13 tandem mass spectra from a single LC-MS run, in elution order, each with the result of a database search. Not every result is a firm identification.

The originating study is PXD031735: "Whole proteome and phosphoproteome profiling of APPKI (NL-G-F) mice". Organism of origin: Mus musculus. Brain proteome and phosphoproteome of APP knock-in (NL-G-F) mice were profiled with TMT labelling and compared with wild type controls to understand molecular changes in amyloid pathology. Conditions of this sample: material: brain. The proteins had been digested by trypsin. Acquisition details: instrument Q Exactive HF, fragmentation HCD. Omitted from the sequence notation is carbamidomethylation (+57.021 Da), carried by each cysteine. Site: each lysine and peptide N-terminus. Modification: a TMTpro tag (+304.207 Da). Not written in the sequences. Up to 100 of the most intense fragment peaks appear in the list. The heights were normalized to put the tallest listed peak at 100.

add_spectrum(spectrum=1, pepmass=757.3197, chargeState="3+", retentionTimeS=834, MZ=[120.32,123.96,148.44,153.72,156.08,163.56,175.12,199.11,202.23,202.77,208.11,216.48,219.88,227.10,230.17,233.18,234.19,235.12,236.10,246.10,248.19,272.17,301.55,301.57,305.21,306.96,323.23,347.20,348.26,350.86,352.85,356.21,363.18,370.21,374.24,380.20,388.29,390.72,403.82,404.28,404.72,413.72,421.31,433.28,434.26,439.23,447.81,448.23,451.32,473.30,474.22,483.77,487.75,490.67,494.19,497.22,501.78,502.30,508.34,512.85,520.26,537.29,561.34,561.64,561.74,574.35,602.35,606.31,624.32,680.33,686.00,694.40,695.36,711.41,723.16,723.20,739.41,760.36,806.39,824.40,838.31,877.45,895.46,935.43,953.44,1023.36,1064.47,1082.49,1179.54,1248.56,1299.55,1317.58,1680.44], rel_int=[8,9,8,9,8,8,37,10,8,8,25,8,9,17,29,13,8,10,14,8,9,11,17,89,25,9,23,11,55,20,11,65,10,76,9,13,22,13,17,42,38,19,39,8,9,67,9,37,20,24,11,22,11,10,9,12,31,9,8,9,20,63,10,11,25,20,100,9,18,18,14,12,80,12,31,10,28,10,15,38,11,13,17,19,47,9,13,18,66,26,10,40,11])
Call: VS(+79.97)EHSS(+79.97)PEEEASPHQR [secure]
Assignments:
175.12 y1
537.29 y4
624.32 y5
695.36 y6
824.40 y7
953.44 y8
1082.49 y9
1179.54 y10
404.28 b1
520.26 y4-NH3
606.31 y5-H2O
806.39 y7-H2O
935.43 y8-H2O
1064.47 y9-H2O
1248.56 y11-H3PO4
473.30 b2-H3PO4
602.35 b3-H3PO4
739.41 b4-H3PO4
370.21 b4-H3PO4++
413.72 b5-H3PO4++
497.22 b6-H3PO4++
363.18 int PHQ
305.21 cleaved tag

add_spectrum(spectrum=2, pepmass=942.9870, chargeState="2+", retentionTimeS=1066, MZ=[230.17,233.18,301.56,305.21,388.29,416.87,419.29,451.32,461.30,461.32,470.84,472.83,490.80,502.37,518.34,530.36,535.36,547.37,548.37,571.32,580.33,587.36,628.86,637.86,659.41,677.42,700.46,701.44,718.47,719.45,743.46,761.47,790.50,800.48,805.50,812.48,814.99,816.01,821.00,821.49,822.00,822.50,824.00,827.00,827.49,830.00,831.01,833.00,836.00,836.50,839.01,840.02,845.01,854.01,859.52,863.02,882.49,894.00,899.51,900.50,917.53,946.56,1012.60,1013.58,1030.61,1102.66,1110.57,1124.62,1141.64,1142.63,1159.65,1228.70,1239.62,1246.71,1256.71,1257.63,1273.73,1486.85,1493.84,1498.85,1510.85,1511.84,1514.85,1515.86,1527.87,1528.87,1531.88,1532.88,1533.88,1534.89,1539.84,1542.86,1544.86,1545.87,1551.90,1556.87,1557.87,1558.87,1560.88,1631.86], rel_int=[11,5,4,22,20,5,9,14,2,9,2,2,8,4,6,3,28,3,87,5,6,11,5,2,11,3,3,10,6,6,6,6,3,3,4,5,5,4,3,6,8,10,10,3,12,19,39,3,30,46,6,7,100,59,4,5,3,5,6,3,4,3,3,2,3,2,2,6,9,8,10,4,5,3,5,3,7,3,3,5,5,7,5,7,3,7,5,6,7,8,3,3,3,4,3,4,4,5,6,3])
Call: RGS(+79.97)RSS(+79.97)IEPK [uncertain] or RGS(+79.97)RS(+79.97)SIEPK [outside chance]
The fragments leave the site open.
Assignments (first sequence):
451.32 y1
548.37 y2
677.42 y3
790.50 y4
461.32 b1
518.34 b2
530.36 y2-H2O
659.41 y3-H2O
859.52 y5-H3PO4
946.56 y6-H3PO4
1102.66 y7-H3PO4
587.36 b3-H3PO4
743.46 b4-H3PO4
1110.57 b7-H3PO4
1239.62 b8-H3PO4
894.00 prec-H3PO4++
305.21 cleaved tag

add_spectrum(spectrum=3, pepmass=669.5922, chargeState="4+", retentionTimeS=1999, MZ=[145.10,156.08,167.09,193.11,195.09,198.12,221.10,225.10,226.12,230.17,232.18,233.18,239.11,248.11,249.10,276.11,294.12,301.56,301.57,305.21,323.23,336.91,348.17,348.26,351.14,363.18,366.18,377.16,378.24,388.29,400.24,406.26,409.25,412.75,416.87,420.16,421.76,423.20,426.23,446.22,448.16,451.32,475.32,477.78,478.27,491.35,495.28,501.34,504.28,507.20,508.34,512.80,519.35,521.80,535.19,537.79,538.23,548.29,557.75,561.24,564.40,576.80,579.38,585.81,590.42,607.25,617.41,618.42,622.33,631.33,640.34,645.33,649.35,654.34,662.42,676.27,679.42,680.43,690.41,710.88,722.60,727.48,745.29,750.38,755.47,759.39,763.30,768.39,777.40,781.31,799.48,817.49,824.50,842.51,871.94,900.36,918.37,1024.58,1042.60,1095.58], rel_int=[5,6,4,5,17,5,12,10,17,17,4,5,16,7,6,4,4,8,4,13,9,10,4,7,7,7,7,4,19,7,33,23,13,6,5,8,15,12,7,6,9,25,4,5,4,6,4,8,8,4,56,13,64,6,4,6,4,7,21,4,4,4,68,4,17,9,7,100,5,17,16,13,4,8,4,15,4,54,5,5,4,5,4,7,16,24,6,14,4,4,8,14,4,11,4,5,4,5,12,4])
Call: TLVHSSS(+79.97)DGHIDPQHTAGK [uncertain] or TLVHSS(+79.97)SDGHIDPQHTAGK [uncertain]
The fragments leave the site open.
Assignments (first sequence):
451.32 y1
508.34 y2
579.38 y3
680.43 y4
817.49 y5
409.25 y5++
1042.60 y7
521.80 y7++
406.26 b1
519.35 b2
618.42 b3
755.47 b4
378.24 b4++
842.51 b5
421.76 b5++
662.42 y4-H2O
799.48 y5-H2O
400.24 y5-H2O++
1024.58 y7-H2O
512.80 y7-H2O++
501.34 b2-H2O
824.50 b5-H2O
412.75 b5-H2O++
585.81 b9-H3PO4++
654.34 b10-H3PO4++
710.88 b11-H3PO4++
768.39 b12-H3PO4++
491.35 a2
590.42 a3
727.48 a4
167.09 int GH-CO
195.09 int GH
198.12 int PQ-CO
221.10 int HT-H2O
225.10 int HS
226.12 int PQ
239.11 int HT
363.18 int PQH
366.18 int HID
423.20 int DGHI
305.21 cleaved tag

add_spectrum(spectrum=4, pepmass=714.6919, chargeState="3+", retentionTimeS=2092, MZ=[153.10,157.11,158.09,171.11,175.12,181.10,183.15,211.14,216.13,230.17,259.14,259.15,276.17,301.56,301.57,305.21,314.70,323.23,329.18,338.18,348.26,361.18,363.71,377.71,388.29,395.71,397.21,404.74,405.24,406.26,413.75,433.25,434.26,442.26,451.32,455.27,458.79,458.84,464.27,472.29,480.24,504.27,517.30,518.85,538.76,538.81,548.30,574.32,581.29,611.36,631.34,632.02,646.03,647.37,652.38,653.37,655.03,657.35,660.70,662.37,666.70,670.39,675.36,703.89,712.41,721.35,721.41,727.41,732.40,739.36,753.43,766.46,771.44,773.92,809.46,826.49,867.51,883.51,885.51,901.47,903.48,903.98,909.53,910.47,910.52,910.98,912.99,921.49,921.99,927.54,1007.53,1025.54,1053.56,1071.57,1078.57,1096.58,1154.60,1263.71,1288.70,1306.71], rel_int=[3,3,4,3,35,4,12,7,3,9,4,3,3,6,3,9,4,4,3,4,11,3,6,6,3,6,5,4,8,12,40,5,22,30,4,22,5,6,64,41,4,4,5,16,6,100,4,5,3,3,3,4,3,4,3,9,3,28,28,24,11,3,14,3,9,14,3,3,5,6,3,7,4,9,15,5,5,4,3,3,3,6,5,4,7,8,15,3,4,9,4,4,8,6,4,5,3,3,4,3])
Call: EM(+15.99)GT(+79.97)PLADTPTRPVTR [secure]
Assignments:
175.12 y1
276.17 y2
472.29 y4
314.70 y5++
826.49 y7
413.75 y7++
927.54 y8
464.27 y8++
662.37 y12++
434.26 b1
581.29 b2
157.11 y1-H2O
158.09 y1-NH3
259.14 y2-NH3
611.36 y5-NH3
712.41 y6-NH3
809.46 y7-NH3
404.74 y7-H2O++
405.24 y7-NH3++
909.53 y8-H2O
910.52 y8-NH3
1025.54 y9-NH3
1096.58 y10-NH3
548.30 y10-H2O++
1306.71 y12-NH3
653.37 y12-H2O++
703.89 y13-H3PO4++
732.40 y14-H3PO4++
517.30 b2-CH4SO
574.32 b3-CH4SO
721.35 b4-H3PO4
406.26 a1
183.15 int PL-CO
211.14 int PL
397.21 int PLAD
652.38 int PTRPVT
305.21 cleaved tag

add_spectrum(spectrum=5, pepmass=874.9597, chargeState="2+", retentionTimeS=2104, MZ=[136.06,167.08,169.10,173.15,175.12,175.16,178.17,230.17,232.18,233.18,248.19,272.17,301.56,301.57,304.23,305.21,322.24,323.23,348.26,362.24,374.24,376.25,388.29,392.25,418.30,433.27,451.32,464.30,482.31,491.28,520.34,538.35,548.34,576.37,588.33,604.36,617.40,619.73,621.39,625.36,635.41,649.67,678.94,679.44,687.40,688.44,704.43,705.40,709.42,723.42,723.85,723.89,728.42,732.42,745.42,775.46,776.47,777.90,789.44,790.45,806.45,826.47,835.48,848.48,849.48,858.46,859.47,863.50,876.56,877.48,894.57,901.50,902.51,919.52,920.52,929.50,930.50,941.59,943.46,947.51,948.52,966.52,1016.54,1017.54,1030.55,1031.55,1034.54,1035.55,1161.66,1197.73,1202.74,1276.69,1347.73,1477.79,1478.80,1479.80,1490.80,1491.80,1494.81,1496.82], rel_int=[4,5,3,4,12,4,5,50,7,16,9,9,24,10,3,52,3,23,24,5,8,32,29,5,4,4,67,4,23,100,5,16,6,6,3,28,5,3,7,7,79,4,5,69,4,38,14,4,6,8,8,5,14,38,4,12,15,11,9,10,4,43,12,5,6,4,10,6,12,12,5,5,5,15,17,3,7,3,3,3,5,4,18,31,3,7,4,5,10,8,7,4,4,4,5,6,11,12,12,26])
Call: ADLQGSAS(+79.97)PSK [secure]
Assignments:
451.32 y1
538.35 y2
635.41 y3
376.25 b1
491.28 b2
604.36 b3
732.42 b4
789.44 b5
947.51 b7
520.34 y2-H2O
617.40 y3-H2O
704.43 y4-H3PO4
775.46 y5-H3PO4
919.52 y7-H3PO4
858.46 b6-H2O
929.50 b7-H2O
1016.54 b8-H3PO4
348.26 a1
576.37 a3
305.21 cleaved tag
920.52 y7-H3PO4 isotope

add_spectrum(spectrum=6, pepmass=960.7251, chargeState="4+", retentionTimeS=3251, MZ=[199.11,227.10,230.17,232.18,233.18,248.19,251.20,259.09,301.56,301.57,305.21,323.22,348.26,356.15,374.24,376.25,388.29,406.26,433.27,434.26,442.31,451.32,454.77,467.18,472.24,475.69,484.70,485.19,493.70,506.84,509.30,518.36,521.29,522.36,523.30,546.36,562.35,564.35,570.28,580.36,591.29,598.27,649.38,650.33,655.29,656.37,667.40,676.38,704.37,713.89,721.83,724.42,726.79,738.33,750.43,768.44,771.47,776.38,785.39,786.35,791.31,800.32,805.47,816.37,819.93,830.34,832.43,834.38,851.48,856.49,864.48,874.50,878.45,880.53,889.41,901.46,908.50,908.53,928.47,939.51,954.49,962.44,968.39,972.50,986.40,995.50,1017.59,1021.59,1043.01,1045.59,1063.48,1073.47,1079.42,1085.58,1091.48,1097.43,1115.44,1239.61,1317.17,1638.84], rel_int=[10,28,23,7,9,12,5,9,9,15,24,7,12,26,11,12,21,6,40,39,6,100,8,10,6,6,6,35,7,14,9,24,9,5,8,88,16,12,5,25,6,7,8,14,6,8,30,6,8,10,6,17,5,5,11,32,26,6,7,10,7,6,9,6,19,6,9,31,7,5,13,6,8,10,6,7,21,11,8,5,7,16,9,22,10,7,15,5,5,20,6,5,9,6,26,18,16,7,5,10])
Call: AGIPQHHPPM(+15.99)AQNLQYPDDS(+79.97)DDEKK [secure]
Assignments:
451.32 y1
442.31 y2++
506.84 y3++
564.35 y4++
376.25 b1
433.27 b2
546.36 b3
771.47 b5
908.53 b6
454.77 b6++
1045.59 b7
523.30 b7++
656.37 y6-H3PO4++
713.89 y7-H3PO4++
1638.84 y9-H3PO4
819.93 y9-H3PO4++
901.46 y10-H3PO4++
348.26 a1
518.36 a3
880.53 a6
1017.59 a7
655.29 int PPM(+15.99)AQN
305.21 cleaved tag

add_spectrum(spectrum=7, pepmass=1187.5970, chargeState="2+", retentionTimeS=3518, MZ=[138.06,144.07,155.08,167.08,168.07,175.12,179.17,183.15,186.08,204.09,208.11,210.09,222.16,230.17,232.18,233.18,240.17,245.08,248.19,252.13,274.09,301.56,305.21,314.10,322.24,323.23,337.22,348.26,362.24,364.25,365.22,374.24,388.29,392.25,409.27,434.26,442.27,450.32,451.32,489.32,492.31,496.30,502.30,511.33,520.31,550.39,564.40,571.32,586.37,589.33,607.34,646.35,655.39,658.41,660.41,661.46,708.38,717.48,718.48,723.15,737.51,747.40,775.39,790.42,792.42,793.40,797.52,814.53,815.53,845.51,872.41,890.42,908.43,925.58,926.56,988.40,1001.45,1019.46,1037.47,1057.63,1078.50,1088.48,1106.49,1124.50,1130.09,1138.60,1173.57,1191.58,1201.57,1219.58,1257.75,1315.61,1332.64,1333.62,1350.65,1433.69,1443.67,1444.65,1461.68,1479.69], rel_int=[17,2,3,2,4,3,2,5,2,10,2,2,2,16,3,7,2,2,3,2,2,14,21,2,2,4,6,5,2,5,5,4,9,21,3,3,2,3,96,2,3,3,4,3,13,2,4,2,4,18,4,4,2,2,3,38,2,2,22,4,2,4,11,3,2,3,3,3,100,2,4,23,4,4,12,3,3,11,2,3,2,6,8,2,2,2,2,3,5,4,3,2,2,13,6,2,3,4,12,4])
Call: SQS(+79.97)GEDESLNQPGPIK [uncertain] or SQSGEDES(+79.97)LNQPGPIK [uncertain]
The fragments leave the site open.
Assignments (first sequence):
451.32 y1
564.40 y2
661.46 y3
718.48 y4
815.53 y5
1057.63 y7
1257.75 y9
392.25 b1
520.31 b2
988.40 b6
926.56 y6-NH3
502.30 b2-H2O
589.33 b3-H3PO4
646.35 b4-H3PO4
775.39 b5-H3PO4
890.42 b6-H3PO4
1019.46 b7-H3PO4
1106.49 b8-H3PO4
1219.58 b9-H3PO4
1333.62 b10-H3PO4
1461.68 b11-H3PO4
364.25 a1
492.31 a2
1138.60 prec-H3PO4++
155.08 int PG
245.08 int ED
252.13 int PGP
365.22 int PGPI
305.21 cleaved tag

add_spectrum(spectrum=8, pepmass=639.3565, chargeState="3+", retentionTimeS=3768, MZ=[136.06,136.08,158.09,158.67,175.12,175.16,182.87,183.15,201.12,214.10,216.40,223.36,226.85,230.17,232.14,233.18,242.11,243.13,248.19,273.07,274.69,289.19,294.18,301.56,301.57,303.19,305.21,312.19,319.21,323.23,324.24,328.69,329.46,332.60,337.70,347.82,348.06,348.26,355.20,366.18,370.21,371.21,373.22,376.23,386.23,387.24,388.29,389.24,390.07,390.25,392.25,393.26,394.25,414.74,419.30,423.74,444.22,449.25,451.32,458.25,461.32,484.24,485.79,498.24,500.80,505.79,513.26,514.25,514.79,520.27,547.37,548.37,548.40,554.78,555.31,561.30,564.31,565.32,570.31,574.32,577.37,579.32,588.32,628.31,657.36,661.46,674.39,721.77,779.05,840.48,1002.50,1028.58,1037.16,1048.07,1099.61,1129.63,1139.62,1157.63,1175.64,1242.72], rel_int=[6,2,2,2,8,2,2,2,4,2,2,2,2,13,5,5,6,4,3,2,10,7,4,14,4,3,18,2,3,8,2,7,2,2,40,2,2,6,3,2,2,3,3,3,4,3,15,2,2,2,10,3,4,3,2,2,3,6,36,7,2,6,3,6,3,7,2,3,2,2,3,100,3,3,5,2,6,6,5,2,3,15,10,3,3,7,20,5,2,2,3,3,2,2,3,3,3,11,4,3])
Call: RGSS(+79.97)PGSLEIPK [favoured] or RGS(+79.97)SPGSLEIPK [outside chance]
The fragments leave the site open.
Assignments (first sequence):
451.32 y1
548.37 y2
274.69 y2++
661.46 y3
461.32 b1
303.19 b3++
628.31 b9++
387.24 y4-NH3++
294.18 b3-H2O++
674.39 b4-H3PO4
337.70 b4-H3PO4++
386.23 b5-H3PO4++
414.74 b6-H3PO4++
458.25 b7-H3PO4++
498.24 b7-H2O++
1028.58 b8-H3PO4
514.79 b8-H3PO4++
554.78 b8-H2O++
1157.63 b9-H3PO4
579.32 b9-H3PO4++
577.37 a3
201.12 int SL
242.11 int PGS
243.13 int LE
355.20 int PGSL
484.24 int PGSLE
305.21 cleaved tag

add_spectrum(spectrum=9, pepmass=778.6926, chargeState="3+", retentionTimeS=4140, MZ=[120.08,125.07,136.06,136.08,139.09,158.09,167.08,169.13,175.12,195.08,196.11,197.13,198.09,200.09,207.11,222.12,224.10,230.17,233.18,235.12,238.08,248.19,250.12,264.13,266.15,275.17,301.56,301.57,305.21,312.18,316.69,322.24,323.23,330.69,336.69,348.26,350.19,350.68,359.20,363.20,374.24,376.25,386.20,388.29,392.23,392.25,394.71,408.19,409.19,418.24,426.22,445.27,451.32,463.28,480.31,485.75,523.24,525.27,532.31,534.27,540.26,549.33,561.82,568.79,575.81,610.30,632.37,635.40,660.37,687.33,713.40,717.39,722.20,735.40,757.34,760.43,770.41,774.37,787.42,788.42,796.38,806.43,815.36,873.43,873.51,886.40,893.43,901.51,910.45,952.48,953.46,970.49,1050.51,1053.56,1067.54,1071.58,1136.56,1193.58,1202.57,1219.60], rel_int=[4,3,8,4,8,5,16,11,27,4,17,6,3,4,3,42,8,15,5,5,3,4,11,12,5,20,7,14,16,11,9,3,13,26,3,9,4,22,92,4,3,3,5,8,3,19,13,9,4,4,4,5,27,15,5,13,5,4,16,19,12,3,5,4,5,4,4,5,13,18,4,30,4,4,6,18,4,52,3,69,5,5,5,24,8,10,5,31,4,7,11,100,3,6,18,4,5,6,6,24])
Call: SAS(+79.97)QGALTS(+79.97)PPVSFNNHR [secure]
Assignments:
175.12 y1
312.18 y2
426.22 y3
540.26 y4
687.33 y5
774.37 y6
873.43 y7
970.49 y8
485.75 y8++
1067.54 y9
534.27 y9++
392.25 b1
463.28 b2
815.36 b5
886.40 b6
158.09 y1-NH3
409.19 y3-NH3
523.24 y4-NH3
757.34 y6-NH3
952.48 y8-H2O
953.46 y8-NH3
1050.51 y9-NH3
525.27 y9-H2O++
1136.56 y10-H3PO4
568.79 y10-H3PO4++
445.27 b2-H2O
532.31 b3-H3PO4
660.37 b4-H3PO4
717.39 b5-H3PO4
788.42 b6-H3PO4
901.51 b7-H3PO4
169.13 int PV-CO
197.13 int PV
120.08 F immonium
305.21 cleaved tag

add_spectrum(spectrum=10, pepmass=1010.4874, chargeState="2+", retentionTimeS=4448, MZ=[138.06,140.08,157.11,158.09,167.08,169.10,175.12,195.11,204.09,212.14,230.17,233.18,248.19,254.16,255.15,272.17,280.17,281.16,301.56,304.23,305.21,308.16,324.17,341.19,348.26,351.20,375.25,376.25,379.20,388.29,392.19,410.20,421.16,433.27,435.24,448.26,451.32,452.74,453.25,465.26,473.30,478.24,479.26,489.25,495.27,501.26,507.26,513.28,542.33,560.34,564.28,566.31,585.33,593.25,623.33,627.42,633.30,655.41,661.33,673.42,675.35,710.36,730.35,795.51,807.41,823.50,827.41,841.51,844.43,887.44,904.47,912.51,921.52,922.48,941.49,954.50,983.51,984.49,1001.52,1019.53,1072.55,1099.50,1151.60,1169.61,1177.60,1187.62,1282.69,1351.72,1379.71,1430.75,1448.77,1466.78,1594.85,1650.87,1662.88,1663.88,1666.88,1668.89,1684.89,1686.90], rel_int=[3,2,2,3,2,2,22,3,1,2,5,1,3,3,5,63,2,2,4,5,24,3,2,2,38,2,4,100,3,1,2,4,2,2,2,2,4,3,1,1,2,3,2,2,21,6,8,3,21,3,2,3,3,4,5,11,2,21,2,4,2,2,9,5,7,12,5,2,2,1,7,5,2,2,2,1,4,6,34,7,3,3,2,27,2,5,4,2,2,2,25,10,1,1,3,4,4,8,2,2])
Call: APS(+79.97)LPAPPPSGAPGS(+79.97)PR [secure]
Assignments:
175.12 y1
272.17 y2
593.25 y5
1099.50 y11
376.25 b1
473.30 b2
157.11 y1-H2O
158.09 y1-NH3
254.16 y2-H2O
255.15 y2-NH3
341.19 y3-H3PO4
421.16 y3-H2O
495.27 y5-H3PO4
566.31 y6-H3PO4
623.33 y7-H3PO4
710.36 y8-H3PO4
807.41 y9-H3PO4
904.47 y10-H3PO4
452.74 y10-H3PO4++
1001.52 y11-H3PO4
501.26 y11-H3PO4++
1072.55 y12-H3PO4
1169.61 y13-H3PO4
1282.69 y14-H3PO4
542.33 b3-H3PO4
655.41 b4-H3PO4
823.50 b6-H3PO4
348.26 a1
169.10 int PA
195.11 int PP
379.20 int PPPS
410.20 int PPSGA
507.26 int PPPSGA
305.21 cleaved tag

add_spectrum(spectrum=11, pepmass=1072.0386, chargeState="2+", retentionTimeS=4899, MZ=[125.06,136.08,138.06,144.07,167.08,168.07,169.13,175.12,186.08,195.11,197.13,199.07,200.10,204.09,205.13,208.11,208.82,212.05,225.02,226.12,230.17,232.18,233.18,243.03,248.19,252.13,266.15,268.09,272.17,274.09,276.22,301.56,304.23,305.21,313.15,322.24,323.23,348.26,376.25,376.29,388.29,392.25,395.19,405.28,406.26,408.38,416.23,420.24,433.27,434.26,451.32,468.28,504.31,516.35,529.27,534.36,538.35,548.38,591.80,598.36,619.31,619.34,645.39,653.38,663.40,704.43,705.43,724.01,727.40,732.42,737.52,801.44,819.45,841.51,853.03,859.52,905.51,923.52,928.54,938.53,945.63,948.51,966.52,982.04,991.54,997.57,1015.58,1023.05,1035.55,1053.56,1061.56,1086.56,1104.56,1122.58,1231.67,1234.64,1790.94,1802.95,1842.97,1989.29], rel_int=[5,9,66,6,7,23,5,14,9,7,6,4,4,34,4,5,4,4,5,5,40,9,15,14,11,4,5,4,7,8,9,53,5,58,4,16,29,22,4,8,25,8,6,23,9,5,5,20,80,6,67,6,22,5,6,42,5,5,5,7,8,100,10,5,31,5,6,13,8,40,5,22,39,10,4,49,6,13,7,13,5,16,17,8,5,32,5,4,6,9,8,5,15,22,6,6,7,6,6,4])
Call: QADLSFSS(+79.97)PVEM(+15.99)K [secure]
Assignments:
451.32 y1
598.36 y2
727.40 y3
923.52 y5
433.27 b1
504.31 b2
619.34 b3
732.42 b4
819.45 b5
966.52 b6
1053.56 b7
534.36 y2-CH4SO
663.40 y3-CH4SO
859.52 y5-CH4SO
905.51 y5-H2O
801.44 b5-H2O
948.51 b6-H2O
1035.55 b7-H2O
1122.58 b8-H3PO4
405.28 a1
704.43 a4
938.53 a6
1023.05 prec-H3PO4++
305.21 cleaved tag

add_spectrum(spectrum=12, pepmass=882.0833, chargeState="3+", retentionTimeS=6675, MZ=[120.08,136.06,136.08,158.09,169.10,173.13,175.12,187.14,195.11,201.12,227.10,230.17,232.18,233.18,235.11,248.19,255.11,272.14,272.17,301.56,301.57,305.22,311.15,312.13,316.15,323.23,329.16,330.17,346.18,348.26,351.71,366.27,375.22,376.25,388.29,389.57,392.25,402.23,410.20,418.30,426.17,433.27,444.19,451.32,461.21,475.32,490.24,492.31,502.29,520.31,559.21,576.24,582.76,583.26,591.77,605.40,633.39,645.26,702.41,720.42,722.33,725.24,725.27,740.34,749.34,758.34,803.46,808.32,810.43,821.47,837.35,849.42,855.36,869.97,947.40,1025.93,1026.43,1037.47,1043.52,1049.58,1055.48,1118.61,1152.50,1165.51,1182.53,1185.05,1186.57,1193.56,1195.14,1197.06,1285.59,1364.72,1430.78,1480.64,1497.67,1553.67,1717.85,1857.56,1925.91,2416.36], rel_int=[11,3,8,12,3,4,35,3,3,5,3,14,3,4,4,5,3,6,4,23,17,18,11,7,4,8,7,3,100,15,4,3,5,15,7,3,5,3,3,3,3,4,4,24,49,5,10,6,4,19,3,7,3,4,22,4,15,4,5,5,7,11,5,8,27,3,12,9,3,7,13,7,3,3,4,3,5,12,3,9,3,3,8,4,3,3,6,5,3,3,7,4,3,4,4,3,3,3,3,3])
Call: AGSISTLDSLDFARYS(+79.97)DDGNR [secure]
Assignments:
175.12 y1
346.18 y3
461.21 y4
576.24 y5
376.25 b1
433.27 b2
520.31 b3
633.39 b4
720.42 b5
821.47 b6
1049.58 b8
1364.72 b11
869.97 b14++
158.09 y1-NH3
272.14 y2-NH3
329.16 y3-NH3
444.19 y4-NH3
559.21 y5-NH3
645.26 y6-H3PO4
808.32 y7-H3PO4
1182.53 y10-H3PO4
591.77 y10-H3PO4++
1497.67 y13-H3PO4
749.34 y13-H3PO4++
502.29 b3-H2O
702.41 b5-H2O
803.46 b6-H2O
1118.61 b9-H2O
1043.52 b17-H3PO4++
1186.57 b20-H3PO4++
348.26 a1
492.31 a3
605.40 a4
849.42 prec-H3PO4+++
173.13 int SI-CO
201.12 int SI
316.15 int LDS
330.17 int TLD
375.22 int FAR
490.24 int DFAR
120.08 F immonium
136.08 Y immonium
305.22 cleaved tag

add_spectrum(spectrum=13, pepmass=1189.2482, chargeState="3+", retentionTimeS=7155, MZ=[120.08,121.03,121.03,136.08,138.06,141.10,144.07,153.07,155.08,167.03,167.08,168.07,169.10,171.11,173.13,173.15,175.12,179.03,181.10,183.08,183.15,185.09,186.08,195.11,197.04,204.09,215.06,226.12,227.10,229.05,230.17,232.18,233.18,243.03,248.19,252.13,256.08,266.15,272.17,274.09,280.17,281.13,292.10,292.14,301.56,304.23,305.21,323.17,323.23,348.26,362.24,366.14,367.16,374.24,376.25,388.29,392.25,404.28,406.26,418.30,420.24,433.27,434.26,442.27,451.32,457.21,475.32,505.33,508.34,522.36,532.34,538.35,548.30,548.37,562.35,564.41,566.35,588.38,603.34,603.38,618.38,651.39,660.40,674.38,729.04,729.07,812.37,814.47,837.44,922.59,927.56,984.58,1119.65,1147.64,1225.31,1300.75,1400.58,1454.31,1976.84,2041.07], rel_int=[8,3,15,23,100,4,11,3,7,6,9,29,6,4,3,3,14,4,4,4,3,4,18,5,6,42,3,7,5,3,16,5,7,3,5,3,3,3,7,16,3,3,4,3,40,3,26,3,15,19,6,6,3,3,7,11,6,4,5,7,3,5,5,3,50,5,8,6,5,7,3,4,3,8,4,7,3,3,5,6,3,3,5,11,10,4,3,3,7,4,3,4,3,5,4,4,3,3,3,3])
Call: GLQGPGLGYPTS(+79.97)S(+79.97)TEDLQPGHSSASLIK [outside chance] or GLQGPGLGYPT(+79.97)S(+79.97)STEDLQPGHSSASLIK [outside chance] or GLQGPGLGYPT(+79.97)SS(+79.97)TEDLQPGHSSASLIK [outside chance] or GLQGPGLGYPTS(+79.97)ST(+79.97)EDLQPGHSSASLIK [outside chance]
The fragments leave the site open.
Assignments (first sequence):
451.32 y1
564.41 y2
922.59 y6
1300.75 y10
362.24 b1
475.32 b2
603.38 b3
660.40 b4
814.47 b6
927.56 b7
984.58 b8
1147.64 b9
1119.65 a9
136.08 Y immonium
305.21 cleaved tag